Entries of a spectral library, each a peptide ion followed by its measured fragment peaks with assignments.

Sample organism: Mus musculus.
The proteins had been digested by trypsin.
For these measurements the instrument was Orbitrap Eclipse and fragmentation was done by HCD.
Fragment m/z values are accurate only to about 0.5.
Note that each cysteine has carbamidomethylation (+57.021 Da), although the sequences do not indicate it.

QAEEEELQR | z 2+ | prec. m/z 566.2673
185.05 14
186.16 10
189.09 16
204.21 10
259.10 12
288.02 9
303.11 17 y2
336.16 13
401.21 13
415.15 13
416.24 13 y3
435.20 11
451.13 10
458.73 14
461.93 17
497.32 23
510.60 13
517.30 13
525.22 15
530.18 10
540.07 10
542.66 11
545.18 12 y4
546.06 10
548.40 28
549.20 11
550.10 18
554.66 31
557.42 100 precursor-H2O++
560.10 12
618.77 14
653.98 13
669.36 38
674.30 21 y5
698.47 10
703.82 18
754.53 41
756.30 14
803.32 13 y6
932.55 28
P(correct): 99%